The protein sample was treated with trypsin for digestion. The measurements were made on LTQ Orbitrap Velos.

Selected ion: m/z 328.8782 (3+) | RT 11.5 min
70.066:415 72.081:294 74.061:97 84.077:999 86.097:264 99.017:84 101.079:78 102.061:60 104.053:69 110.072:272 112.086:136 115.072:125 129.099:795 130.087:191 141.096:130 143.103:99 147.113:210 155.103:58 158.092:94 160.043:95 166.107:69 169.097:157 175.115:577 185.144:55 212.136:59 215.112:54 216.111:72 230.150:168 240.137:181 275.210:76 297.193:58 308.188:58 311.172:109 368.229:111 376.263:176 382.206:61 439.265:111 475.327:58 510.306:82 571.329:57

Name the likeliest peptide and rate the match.
1. KPAAAAVTKK [99%]

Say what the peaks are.
147.113 [y1]; 74.061 [y1(2+)]; 275.210 [y2]; 376.263 [y3]; 475.327 [y4]; 230.150 [y7(3+)]; 297.193 [b3]; 368.229 [b4]; 439.265 [b5]; 510.306 [b6]; 130.087 [y1-NH3]; 240.137 [internal PAA]; 311.172 [internal PAAA]; 70.066 [immonium P]; 72.081 [immonium V]